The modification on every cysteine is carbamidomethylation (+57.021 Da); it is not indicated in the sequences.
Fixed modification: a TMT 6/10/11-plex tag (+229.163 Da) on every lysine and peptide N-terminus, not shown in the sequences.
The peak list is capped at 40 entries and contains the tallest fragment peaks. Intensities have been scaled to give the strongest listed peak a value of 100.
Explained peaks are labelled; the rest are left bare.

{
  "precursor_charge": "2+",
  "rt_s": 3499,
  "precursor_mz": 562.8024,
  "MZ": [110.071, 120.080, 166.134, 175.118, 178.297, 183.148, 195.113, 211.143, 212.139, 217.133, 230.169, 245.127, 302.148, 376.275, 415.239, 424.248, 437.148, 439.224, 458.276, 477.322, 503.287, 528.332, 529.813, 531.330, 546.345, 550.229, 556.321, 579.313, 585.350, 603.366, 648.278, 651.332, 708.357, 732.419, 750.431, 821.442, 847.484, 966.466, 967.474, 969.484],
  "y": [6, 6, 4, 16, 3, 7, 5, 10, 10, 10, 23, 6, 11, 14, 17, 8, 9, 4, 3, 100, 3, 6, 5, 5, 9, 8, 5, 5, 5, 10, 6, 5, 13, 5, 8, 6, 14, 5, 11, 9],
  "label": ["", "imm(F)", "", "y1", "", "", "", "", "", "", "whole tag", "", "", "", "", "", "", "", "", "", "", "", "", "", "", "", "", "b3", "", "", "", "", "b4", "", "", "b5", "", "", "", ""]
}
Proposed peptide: FAMELER
Probability correct: 90%
Calculated monoisotopic mass: 1123.5899 Da; Intensity explained: 17%; Backbone bonds with an ion: 4 of 6; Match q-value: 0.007; Protein match: DNA polymerase kappa (Polk, Q9QUG2); Protein positions: 88-94; Taxon: Mus musculus; Measured neutral mass: 1123.590 Da; Residues the ladder does not order: F1-M3

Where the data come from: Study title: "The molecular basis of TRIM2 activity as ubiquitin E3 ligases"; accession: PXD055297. Organisms in this study: Homo sapiens and Mus musculus. Recorded for this sample: method: TMT isobaric labelling, high pH reversed-phase fractionation, nanoLC-MS/MS DDA; fraction: fraction 11. enzyme=trypsin. Fragmented by HCD.